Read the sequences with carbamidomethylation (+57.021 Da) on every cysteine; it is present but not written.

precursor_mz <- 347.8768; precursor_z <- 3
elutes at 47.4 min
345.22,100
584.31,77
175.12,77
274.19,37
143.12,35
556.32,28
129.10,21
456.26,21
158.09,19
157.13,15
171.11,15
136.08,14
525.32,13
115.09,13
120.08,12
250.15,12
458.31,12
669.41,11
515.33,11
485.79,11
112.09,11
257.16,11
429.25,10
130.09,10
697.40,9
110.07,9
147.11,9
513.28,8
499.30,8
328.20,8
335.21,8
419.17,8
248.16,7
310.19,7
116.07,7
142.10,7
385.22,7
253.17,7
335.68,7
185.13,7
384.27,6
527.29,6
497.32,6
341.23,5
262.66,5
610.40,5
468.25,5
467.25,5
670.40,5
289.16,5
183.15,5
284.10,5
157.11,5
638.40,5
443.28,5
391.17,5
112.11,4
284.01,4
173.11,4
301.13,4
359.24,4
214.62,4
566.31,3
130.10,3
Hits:
1. ALRDAGLAVR | possible, 60%
2. AIRDAGLAVR | possible, 40%
Mass alone cannot separate the I and L versions.
Fragment matches for the first candidate: y1 175.12; y2 274.19; y3 345.22; y3(2+) 173.11; y4 458.31; y5 515.33; y8(2+) 429.25; y9(2+) 485.79; b2 185.13; b3 341.23; b4 456.26; b5 527.29; b6 584.31; b7 697.40; y1-H2O 157.11; y1-NH3 158.09; y2-NH3 257.16; y3-NH3 328.20; b6-H2O 566.31; a2 157.13; a5 499.30; a6 556.32; a7 669.41; int. GL-CO 143.12; int. GL 171.11; int. LRD 385.22; imm(R-NH3) 112.09

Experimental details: Species listed for the study: Homo sapiens and Mus musculus. The study profiles the proteome of exosomes and exomeres from cancer cell lines, tissue explants, plasma and other bodily fluids to find pan-exosome markers and cancer-specific exosomal protein biomarkers. Experimental condition: material: exosomes from cell culture supernatant; extract: sequential ultracentrifugation, tryptic digest. Digest: trypsin. How were the ions fragmented? By HCD.